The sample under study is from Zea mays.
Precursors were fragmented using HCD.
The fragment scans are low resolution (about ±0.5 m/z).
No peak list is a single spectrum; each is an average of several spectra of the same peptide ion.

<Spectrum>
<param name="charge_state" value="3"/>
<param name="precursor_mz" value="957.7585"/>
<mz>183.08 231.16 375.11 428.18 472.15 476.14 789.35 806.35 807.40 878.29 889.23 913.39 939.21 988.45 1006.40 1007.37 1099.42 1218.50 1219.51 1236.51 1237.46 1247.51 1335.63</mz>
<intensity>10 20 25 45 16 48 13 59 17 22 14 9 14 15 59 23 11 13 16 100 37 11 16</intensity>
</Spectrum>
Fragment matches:
1236.51 → y11
806.35 → y7
1006.40 → y9
476.14 → y4
1237.46 → y11+i
375.11 → y3
1007.37 → y9+i
807.40 → y7+i
472.15 → b4
1335.63 → y12
1219.51 → y11-NH3 or a12
988.45 → y9-H2O
889.23 → b8
1218.50 → y11-H2O
789.35 → y7-NH3
1247.51 → b12
Proposed sequence: VENENSSESSAISDSVTEEANTDTTVR - fairly high
PTMs: none
Calculated monoisotopic mass: 2870.2537 Da
Intensity explained: 79%